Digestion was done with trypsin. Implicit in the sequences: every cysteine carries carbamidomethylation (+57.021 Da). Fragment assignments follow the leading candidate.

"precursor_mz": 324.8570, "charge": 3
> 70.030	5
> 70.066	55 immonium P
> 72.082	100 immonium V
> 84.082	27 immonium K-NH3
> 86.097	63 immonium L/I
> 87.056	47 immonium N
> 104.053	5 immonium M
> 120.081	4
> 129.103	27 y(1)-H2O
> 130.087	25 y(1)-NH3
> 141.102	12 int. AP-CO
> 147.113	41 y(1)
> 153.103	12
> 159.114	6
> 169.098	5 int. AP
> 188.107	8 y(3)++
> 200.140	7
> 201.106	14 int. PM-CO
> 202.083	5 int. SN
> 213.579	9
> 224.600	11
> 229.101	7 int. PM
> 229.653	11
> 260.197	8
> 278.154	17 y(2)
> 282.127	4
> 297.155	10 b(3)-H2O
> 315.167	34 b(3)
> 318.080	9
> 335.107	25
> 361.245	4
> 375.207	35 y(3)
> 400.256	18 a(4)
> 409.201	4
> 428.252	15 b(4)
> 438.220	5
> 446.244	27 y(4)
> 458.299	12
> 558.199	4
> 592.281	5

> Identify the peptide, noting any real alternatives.
LSNLVAPMK
Chance of being right: 99%

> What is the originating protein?
Aspartate ammonia-lyase (aspA, P56149, Helicobacter pylori), residues 155 to 163.